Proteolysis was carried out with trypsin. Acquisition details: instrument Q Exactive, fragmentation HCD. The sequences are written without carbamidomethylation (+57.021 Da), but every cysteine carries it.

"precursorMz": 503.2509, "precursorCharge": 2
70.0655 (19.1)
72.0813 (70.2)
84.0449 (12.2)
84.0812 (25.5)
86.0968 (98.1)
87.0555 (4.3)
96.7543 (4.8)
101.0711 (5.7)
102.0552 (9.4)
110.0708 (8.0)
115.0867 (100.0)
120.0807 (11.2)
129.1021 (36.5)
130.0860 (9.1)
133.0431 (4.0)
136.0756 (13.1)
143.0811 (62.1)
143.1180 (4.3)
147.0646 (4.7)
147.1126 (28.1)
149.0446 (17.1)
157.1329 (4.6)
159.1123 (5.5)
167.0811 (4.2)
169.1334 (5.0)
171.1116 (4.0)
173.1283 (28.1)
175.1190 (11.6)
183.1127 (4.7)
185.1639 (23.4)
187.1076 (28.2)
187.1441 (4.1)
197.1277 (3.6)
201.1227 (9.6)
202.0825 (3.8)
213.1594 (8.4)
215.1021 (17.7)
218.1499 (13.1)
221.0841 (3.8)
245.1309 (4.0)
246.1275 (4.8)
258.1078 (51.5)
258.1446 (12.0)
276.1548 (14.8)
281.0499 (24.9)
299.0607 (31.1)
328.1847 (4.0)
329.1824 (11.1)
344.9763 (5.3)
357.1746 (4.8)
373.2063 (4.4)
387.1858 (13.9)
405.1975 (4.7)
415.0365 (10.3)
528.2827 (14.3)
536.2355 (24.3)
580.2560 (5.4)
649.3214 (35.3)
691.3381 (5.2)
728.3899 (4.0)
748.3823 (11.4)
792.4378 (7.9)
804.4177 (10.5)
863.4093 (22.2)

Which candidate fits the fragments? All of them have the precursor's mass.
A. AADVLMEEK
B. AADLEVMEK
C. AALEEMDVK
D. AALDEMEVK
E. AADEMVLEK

A - AADVLMEEK.

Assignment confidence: 0.99
Fragment annotation: 72.0813 -> imm(V) | 84.0449 -> imm(E-H2O) | 84.0812 -> imm(K-NH3) | 86.0968 -> imm(L/I) | 102.0552 -> imm(E) | 115.0867 -> a2 | 129.1021 -> y1-H2O | 130.0860 -> y1-NH3 | 143.0811 -> b2 | 147.1126 -> y1 | 185.1639 -> int(VL-CO) | 187.1076 -> int(DV-CO) | 213.1594 -> int(VL) | 215.1021 -> int(DV) | 245.1309 -> int(LM) | 258.1078 -> b3 | 258.1446 -> y2-H2O | 276.1548 -> y2 | 328.1847 -> int(DVL) | 329.1824 -> a4 | 357.1746 -> b4 | 387.1858 -> y3-H2O | 405.1975 -> y3 | 536.2355 -> y4 | 649.3214 -> y5 | 748.3823 -> y6 | 863.4093 -> y7